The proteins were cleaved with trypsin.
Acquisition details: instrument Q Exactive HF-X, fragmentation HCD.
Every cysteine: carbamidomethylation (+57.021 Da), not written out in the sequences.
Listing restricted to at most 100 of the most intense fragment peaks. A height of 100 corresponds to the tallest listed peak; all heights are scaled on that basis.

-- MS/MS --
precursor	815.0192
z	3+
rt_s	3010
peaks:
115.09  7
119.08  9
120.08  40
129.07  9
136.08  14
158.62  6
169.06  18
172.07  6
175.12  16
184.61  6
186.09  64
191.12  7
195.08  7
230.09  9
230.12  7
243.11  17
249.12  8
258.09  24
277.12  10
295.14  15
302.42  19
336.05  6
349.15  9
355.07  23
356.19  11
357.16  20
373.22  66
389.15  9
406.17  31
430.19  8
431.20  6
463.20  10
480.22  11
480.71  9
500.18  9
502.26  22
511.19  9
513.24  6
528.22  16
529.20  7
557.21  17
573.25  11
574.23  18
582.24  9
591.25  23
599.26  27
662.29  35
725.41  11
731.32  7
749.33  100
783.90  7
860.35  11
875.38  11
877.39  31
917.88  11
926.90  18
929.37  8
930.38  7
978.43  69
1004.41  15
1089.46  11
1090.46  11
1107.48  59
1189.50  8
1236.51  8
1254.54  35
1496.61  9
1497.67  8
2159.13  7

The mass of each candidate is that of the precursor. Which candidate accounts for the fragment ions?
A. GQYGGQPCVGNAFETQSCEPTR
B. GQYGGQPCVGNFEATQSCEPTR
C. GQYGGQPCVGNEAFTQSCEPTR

Which one? A, GQYGGQPCVGNAFETQSCEPTR. Compare the matched b and y ions: 17 for A, 14 for B and 14 for C.

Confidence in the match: 99%
Fragment matches:
  749.33 y6
  978.43 y8
  373.22 y3
  186.09 b2
  1107.48 y9
  120.08 imm F
  662.29 y5
  1254.54 y10
  406.17 b4
  877.39 y7
  599.26 int PCVGNA
  258.09 int PC
  591.25 b6
  502.26 y4
  357.16 int PCV
  169.06 b2-17
  926.90 y16^2
  574.23 b6-17
  243.11 int GGQ
  528.22 int PCVGN
  175.12 y1
  1004.41 b10
  136.08 imm Y
  917.88 y16-18^2
  860.35 y7-17
  356.19 y3-17
  573.25 b6-18
  1090.46 y9-17
  1089.46 y9-18
  277.12 int FE
  463.20 b5
  480.71 y8-18^2
  389.15 b4-17
  349.15 b3
  430.19 y7-18^2
  1189.50 b12
  249.12 int FE-28
  731.32 y6-18
  930.38 b9-17
  172.07 int GN